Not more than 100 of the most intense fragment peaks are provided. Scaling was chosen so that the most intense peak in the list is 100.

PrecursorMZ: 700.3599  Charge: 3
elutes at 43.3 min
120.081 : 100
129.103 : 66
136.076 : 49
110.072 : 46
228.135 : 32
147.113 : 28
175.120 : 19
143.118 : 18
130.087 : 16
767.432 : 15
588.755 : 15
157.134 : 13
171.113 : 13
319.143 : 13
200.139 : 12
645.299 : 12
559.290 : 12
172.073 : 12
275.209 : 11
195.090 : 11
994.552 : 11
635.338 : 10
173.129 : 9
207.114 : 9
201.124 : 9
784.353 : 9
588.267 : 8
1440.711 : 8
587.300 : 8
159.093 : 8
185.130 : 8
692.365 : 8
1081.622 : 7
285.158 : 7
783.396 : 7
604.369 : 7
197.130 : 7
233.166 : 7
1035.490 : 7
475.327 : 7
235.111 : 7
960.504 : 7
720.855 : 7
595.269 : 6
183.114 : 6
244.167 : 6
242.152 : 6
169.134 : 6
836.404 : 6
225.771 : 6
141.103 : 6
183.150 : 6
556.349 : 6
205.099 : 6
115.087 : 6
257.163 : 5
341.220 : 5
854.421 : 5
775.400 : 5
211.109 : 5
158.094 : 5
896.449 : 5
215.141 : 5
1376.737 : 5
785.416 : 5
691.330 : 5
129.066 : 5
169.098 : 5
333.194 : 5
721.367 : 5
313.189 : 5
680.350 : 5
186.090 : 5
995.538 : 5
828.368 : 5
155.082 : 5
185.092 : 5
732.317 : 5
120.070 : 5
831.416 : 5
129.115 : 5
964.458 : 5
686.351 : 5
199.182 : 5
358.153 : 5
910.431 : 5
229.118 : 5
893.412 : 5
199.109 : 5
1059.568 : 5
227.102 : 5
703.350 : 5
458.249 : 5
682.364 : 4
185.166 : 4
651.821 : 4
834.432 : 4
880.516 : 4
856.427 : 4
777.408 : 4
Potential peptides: {"GGIFGNIGNM[Oxidation]QNLYETVKK": "50%", "GGLFGNIGNM[Oxidation]QNLYETVKK": "50%"}
The sequence fits with Ile and with Leu.
Precursor neutral mass: 2098.058 Da
Ion assignments, taking the likeliest candidate:
Imm-F: 120.081
y1-H2O: 129.103
y1-NH3: 130.087
Imm-Y: 136.076
y1: 147.113
a3: 200.139
b3: 228.135
y2: 275.209
int. GNI: 285.158
int. FGN: 319.143
y4: 475.327
y5: 604.369
y10²⁺: 635.338
y12²⁺: 720.855
y6: 767.432
y13²⁺: 777.408
y14²⁺: 834.432
y15-NH3²⁺: 854.421
y7: 880.516
y8: 994.552
y12: 1440.711

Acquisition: The sample was taken from Triticum aestivum. GFP-tagged wheat proteins TaRACK1B, TaSGT1 and TaHSP90 were transiently expressed in wheat protoplasts and immunoprecipitated to identify their co-purifying interacting proteins by LC-MS/MS. Each run holds the pull-down of one bait protein. Experimental condition: material: protoplasts; genotype: transient expression of TaSGT1-GFP; treatment: bait TaSGT1-GFP; time: 16 h after transfection; extract: immunoprecipitation eluate. Proteolytic enzyme: trypsin. These are HCD spectra.